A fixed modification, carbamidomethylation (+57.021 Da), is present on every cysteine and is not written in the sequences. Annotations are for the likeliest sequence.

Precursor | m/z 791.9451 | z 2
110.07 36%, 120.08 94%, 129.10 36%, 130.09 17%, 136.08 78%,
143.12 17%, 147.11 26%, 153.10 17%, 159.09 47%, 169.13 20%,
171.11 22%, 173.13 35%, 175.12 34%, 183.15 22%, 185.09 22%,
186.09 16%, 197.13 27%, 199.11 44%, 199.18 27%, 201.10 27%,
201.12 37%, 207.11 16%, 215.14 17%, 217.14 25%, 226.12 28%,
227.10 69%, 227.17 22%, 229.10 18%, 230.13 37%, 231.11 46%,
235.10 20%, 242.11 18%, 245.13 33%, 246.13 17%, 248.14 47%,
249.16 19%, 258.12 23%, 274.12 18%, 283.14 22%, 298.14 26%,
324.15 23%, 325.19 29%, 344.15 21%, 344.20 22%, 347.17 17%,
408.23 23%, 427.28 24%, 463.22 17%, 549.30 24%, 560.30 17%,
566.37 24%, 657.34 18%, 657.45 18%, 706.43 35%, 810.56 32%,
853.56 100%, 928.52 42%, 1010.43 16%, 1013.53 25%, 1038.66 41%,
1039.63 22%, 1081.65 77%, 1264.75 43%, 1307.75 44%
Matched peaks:
120.08: Imm-F
175.12: y1
248.14: a2
258.12: b2-H2O
324.15: internal-PEP
427.28: y7++
853.56: y7
1081.65: y9
1307.75: y11
Suggested sequence: QFPEPMPVVLK(carb)VR (about even, 40%) or none of these (about even, 60%)
Precursor neutral mass: 1581.876 Da

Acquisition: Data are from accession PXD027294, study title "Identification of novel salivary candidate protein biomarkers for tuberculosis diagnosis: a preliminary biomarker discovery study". Biological source: Homo sapiens. Experimental condition: material: saliva. Proteolysis was carried out with trypsin. Instrument and fragmentation method: Q Exactive, HCD.